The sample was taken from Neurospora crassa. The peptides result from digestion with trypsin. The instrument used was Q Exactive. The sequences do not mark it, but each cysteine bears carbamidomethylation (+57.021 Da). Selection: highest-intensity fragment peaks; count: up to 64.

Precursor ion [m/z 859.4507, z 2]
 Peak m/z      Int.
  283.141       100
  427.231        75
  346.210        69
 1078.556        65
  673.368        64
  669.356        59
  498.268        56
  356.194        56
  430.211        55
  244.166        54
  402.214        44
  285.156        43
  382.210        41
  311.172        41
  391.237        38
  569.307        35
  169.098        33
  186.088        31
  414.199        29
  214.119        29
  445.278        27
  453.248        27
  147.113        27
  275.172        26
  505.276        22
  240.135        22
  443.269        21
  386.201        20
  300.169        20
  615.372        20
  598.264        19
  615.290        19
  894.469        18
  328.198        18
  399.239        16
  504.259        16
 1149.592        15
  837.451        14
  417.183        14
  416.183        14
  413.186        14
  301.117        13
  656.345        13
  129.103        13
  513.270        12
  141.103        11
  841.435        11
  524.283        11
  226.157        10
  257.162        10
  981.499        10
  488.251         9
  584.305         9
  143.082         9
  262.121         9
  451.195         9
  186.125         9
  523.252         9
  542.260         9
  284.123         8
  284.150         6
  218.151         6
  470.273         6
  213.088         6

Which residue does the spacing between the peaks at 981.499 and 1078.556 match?
Observed difference: 97.057. Matching residue: proline (P). Residue mass: 97.053.

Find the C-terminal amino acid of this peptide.
That is lysine (K).

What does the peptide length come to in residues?
21 residues in total.

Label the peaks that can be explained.
| m/z | ion |
|---|---|
| 129.10 | y1-H2O |
| 143.08 | b2 |
| 147.11 | y1 |
| 186.13 | a3 |
| 214.12 | b3 |
| 218.15 | y2 |
| 240.14 | internal AAP |
| 257.16 | a4 |
| 284.12 | internal PEG |
| 285.16 | b4 |
| 311.17 | internal AAAP |
| 328.20 | a5 |
| 356.19 | b5 |
| 399.24 | a6 |
| 427.23 | b6 |
| 470.27 | a7 |
| 498.27 | b7 |
| 523.25 | internal PEGPAA |
| 569.31 | b8 |
| 669.36 | y7 |
| 837.45 | y9 |
| 894.47 | y10 |
| 981.50 | y11 |
| 1078.56 | y12 |
| 1149.59 | y13 |

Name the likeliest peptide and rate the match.
AAAAAAAAAPSGPAPEGPAAK
Certainty: secure

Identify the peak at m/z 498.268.
m/z 498.268 is assigned as b7, that is, the first 7 residues (AAAAAAA), charge 1+.

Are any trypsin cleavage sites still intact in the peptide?
There are none.

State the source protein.
type I protein arginine methyltransferase (prm-3, Q1K5I1), residues 214 to 234.

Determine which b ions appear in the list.
b2, b3, b4, b5, b6, b7 and b8.